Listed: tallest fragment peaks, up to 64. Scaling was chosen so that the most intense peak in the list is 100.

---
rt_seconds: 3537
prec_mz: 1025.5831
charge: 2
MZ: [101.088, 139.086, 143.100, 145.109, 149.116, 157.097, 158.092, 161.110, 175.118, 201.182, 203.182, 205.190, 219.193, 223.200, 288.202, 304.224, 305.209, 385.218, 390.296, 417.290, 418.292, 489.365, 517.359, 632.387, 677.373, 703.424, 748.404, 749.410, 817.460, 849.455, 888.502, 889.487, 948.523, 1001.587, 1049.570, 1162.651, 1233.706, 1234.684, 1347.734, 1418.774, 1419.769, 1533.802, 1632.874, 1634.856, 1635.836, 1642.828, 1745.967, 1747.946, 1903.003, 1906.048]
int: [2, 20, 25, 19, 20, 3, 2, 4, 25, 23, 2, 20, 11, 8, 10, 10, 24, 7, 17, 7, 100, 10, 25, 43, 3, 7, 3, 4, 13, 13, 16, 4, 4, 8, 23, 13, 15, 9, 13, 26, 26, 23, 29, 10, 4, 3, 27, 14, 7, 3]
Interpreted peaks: 175.12 -> y1, 288.20 -> y2, 817.46 -> y7, 888.50 -> y8, 1419.77 -> y12, 1533.80 -> y13, 517.36 -> b2, 1162.65 -> b7, 1233.71 -> b8, 158.09 -> y1-NH3, 489.37 -> a2
Candidate sequences:
- (+304.21)-VLNRDYPATAPM(+15.99)ILR (45%)
- (+304.21)-AMAYK(+304.21)ITNAM(+15.99)RR (5%)
Measured neutral mass: 2049.152 Da

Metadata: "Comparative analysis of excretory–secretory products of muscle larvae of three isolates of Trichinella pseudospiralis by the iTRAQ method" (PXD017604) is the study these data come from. Species: Trichinella pseudospiralis. ES proteins digested enzymatically, labelled with iTRAQ (113/117 USA, 114/118 AUS, 115/119 RUS), pooled and fractionated; LC-MS/MS on Q Exactive. Sample details: material: excretory-secretory products of muscle larvae; time: muscle larva stage; isolates mixed: USA, Australia, Russia (2 channels each). Protease used: trypsin. The instrument used was Q Exactive.